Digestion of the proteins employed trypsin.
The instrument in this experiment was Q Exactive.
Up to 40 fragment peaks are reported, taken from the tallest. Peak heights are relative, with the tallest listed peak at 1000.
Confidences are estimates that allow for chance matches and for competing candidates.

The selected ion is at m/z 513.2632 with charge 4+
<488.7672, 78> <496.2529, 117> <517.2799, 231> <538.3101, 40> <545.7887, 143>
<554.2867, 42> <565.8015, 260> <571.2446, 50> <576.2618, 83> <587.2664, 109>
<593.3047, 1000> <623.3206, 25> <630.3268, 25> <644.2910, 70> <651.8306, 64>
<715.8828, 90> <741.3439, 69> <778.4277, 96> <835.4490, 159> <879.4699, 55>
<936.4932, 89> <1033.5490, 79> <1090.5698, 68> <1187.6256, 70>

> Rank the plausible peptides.
YIDDLKDPGPTGK(cam)PYSAR
Estimated confidence: 90%

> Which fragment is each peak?
y5 (593.3047), y9^2 (517.2799), y7 (835.4490), y10^2 (545.7887), y4 (496.2529), y6 (778.4277), y13^2 (715.8828), y8 (936.4932), y9 (1033.5490), y11 (1187.6256), y10 (1090.5698), y12^2 (651.8306)

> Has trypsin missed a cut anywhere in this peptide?
1 skipped, after K6.

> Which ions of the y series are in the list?
y4, y5, y6, y7, y8, y9, y10, y11, y12 and y13.